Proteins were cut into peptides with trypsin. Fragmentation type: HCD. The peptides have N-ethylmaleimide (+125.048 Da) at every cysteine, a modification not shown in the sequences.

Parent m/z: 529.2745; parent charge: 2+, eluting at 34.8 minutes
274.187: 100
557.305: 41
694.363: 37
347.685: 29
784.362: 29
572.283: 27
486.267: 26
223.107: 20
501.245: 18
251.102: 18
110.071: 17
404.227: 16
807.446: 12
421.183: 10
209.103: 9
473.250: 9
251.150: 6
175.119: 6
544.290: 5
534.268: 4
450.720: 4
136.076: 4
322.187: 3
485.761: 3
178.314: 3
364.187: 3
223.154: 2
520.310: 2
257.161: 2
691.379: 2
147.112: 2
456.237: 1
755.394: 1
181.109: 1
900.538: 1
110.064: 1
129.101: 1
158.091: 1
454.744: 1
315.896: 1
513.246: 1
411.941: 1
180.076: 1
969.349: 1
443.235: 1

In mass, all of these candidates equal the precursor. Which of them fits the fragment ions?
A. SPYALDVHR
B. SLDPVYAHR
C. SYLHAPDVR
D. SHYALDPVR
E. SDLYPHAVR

C: SYLHAPDVR. Count the b and y ions that match: 2 for A, 2 for B, 14 for C, 6 for D and 4 for E.

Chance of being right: 0.99
Identified fragments: imm. H at 110.071; imm. Y at 136.076; y_1-NH3 at 158.091; y_1 at 175.119; int HA-CO at 181.109; int HA at 209.103; a_2 at 223.107; int LH-CO at 223.154; b_2 at 251.102; int LH at 251.150; y_2-NH3 at 257.161; y_2 at 274.187; int LHA at 322.187; y_6++ at 347.685; b_3 at 364.187; y_7++ at 404.227; int HAPD at 421.183; a_4 at 473.250; y_8++ at 485.761; y_4 at 486.267; b_4 at 501.245; a_5 at 544.290; y_5 at 557.305; b_5 at 572.283; y_6 at 694.363; b_7 at 784.362; y_7 at 807.446